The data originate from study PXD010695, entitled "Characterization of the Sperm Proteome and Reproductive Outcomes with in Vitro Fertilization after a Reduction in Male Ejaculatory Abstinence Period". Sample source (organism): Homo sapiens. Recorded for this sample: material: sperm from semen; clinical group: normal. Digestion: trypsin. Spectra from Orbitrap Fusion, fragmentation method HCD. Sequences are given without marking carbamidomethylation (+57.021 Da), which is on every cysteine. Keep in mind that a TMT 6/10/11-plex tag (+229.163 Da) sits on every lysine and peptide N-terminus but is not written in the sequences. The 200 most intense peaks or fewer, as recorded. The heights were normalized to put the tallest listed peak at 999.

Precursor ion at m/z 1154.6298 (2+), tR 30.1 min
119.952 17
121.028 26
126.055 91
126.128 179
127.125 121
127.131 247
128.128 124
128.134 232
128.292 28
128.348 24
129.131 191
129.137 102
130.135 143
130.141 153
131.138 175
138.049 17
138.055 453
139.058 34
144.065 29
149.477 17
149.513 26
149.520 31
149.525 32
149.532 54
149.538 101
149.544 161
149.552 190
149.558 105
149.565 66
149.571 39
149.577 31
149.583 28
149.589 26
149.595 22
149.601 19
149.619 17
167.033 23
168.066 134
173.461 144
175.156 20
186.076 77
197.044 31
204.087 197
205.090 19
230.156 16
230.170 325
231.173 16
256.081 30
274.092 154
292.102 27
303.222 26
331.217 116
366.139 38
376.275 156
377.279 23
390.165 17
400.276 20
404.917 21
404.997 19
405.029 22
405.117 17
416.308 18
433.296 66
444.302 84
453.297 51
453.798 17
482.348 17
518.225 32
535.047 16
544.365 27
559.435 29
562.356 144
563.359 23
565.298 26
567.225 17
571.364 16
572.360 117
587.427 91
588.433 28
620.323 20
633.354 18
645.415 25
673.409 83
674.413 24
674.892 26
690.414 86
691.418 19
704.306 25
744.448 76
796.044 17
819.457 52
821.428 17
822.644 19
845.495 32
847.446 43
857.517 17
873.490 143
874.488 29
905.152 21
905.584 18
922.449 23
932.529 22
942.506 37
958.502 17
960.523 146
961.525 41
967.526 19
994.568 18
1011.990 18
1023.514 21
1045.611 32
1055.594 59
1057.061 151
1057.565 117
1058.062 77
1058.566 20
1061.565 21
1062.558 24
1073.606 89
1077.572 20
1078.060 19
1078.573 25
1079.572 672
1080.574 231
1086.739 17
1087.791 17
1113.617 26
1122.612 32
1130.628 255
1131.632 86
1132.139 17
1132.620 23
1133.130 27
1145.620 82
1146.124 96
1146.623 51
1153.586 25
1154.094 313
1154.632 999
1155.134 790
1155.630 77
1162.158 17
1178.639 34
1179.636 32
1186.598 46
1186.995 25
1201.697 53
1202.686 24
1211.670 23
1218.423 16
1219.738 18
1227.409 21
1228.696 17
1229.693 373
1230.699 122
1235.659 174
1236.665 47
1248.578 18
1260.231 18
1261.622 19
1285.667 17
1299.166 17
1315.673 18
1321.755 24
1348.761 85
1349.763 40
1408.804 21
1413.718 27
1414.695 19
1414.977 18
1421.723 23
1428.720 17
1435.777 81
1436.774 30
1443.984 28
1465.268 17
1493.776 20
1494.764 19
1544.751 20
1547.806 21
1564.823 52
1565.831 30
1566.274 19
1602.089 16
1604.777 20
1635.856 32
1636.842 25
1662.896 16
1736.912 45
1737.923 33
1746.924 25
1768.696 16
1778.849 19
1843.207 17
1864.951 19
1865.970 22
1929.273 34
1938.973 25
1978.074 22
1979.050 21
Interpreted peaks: parent^2 1154.632 | parent^2 iso1 1155.134 | y6 1079.572 | b10 1229.693 | intact tag 230.170 | b9 1130.628 | reporter ion 127.131 | reporter ion 128.134 | y6 iso1 1080.574 | reporter ion 129.131 | reporter ion 126.128 | reporter ion 131.138 | y8 1235.659 | y1 376.275 | reporter ion 130.141 | b7 960.523 | y2 562.356 | reporter ion 130.135 | b6 873.490 | reporter ion 128.128 | b10 iso1 1230.699 | reporter ion 127.125 | b3 572.360 | b1 331.217 | reporter ion 129.137 | parent-H2O^2 iso1 1146.124 | b8 1073.606 | y3 690.414 | b9 iso1 1131.632 | y9 1348.761 | b2 444.302 | b4 673.409 | parent-H2O^2 1145.620 | y10 1435.777 | parent^2 iso2 1155.630 | b5 744.448 | b8-H2O 1055.594 | a10 1201.697 | y11 1564.823 | y4 819.457 | parent-H2O^2 iso2 1146.623 | y8 iso1 1236.665 | y13 1736.912 | b7 iso1 961.525 | y9 iso1 1349.763 | b7-H2O 942.506 | y7 1178.639 | y13 iso1 1737.923 | a8 1045.611 | y7 iso1 1179.636 | a6 845.495 | y12 1635.856 | PYEQ internal 518.225 | y10 iso1 1436.774 | y11 iso1 1565.831 | b6 iso1 874.488 | a3 544.365 | a1 303.222 | b14 1746.924 | PYEQW internal 704.306 | a4 645.415 | b4 iso1 674.413 | y6-NH3 1062.558 | y2 iso1 563.359 | b10-H2O 1211.670 | y1 iso1 377.279 | y14 iso1 1865.970 | a7 932.529 | y15 1978.074 | y11-NH3 1547.806 | y6-H2O 1061.565 | y14 1864.951 | y3 iso1 691.418 | a2 416.308 | PYE internal 390.165 | intact tag iso1 231.173
Top candidate: TIQTAESLGVPYEQWK (confidence 0.99)
Theoretical neutral mass: 2307.2516 Da; Bond coverage: 14 of 15; Source protein: 6-phosphofructo-2-kinase/fructose-2,6-bisphosphatase 2 (PFKFB2, O60825); Location: 307-322; Species: Homo sapiens; Neutral mass: 2307.245 Da; Residues the ladder does not order: P11-Y12